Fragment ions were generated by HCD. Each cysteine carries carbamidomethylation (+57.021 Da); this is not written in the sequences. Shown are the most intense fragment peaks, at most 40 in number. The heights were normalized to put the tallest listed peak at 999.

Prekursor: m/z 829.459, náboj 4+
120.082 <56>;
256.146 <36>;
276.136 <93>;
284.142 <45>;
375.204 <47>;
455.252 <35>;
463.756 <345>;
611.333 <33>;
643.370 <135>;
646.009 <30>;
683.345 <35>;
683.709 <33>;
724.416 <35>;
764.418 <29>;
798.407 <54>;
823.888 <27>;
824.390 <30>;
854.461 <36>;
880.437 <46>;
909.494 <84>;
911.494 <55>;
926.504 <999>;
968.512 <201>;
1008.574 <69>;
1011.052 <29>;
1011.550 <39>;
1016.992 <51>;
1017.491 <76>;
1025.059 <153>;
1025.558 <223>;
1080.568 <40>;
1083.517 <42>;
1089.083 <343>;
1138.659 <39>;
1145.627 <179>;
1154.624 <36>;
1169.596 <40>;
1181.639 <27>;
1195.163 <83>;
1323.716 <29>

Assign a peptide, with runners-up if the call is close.
FQVVHLNAVTVDNRLDNLQLVPWGWRPK [almost certain]

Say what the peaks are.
{"y5": 643.370, "y7": 926.504, "y7++": 463.756, "y9": 1138.659, "b2": 276.136, "b3": 375.204, "b5": 611.333, "b6": 724.416, "b8": 909.494, "b8++": 455.252, "b9": 1008.574, "b12": 1323.716, "b16++": 911.494, "b17++": 968.512, "b17+++": 646.009, "b18++": 1025.059, "b18+++": 683.709, "b19++": 1089.083, "b20++": 1145.627, "b21++": 1195.163, "b19-NH3++": 1080.568, "internal PW-CO": 256.146, "internal PW": 284.142, "internal PWGWR": 683.345, "Imm-F": 120.082, "b18++ iso1": 1025.558}

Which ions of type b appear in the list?
b2, b3, b5, b6, b8, b9, b12, b16, b17, b18, b19, b20 and b21.

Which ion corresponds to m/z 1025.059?
m/z 1025.059 is labelled b18++, which refers to the first 18 residues (FQVVHLNAVTVDNRLDNL), charge 2+.

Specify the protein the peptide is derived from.
Zinc finger MYND domain-containing protein 19 (ZMYND19, Q96E35), residues 84 to 111.

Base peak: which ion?
The ion observed at m/z 926.504 is y7. It represents the last 7 residues (PWGWRPK), charge 1+.